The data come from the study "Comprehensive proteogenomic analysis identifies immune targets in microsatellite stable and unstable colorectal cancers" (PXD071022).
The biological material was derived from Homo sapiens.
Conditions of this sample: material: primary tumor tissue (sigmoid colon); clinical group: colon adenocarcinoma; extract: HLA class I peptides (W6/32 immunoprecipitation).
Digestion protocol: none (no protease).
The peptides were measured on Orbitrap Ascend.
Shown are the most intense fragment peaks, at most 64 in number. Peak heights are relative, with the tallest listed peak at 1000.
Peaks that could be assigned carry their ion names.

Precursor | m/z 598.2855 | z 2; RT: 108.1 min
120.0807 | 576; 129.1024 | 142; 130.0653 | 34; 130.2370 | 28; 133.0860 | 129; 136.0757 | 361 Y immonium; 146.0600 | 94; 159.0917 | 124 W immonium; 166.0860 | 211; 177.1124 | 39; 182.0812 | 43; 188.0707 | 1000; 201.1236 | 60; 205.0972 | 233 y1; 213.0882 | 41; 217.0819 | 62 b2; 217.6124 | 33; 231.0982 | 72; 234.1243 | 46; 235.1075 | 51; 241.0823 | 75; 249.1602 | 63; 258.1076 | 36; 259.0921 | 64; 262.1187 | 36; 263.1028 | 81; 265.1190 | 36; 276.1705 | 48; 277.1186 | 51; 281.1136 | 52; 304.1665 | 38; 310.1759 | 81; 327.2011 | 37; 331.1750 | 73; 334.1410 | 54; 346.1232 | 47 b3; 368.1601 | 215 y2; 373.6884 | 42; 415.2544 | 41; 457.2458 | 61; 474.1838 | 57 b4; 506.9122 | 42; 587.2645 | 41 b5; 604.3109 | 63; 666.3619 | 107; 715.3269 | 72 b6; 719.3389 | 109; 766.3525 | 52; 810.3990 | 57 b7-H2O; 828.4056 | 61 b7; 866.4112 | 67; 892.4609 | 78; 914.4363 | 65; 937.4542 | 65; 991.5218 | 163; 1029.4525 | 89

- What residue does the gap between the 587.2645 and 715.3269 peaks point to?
  Gap: 128.0624 | Match: glutamine (Q) | Residue mass: 128.0586

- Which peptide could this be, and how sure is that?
  SEEQLQLYW
ID confidence: 0.99
Other contenders: none in contention

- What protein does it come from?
  E3 ubiquitin-protein ligase CBL-C (CBLC, Q9ULV8), residues 334 to 342.

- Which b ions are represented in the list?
  b2, b3, b4, b5, b6 and b7.

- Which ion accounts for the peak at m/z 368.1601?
  The annotation at m/z 368.1601 is y2, which stands for the last 2 residues (YW), charge 1+.

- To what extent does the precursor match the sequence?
  Theoretical m/z = 598.2851, thus error = +0.6 ppm.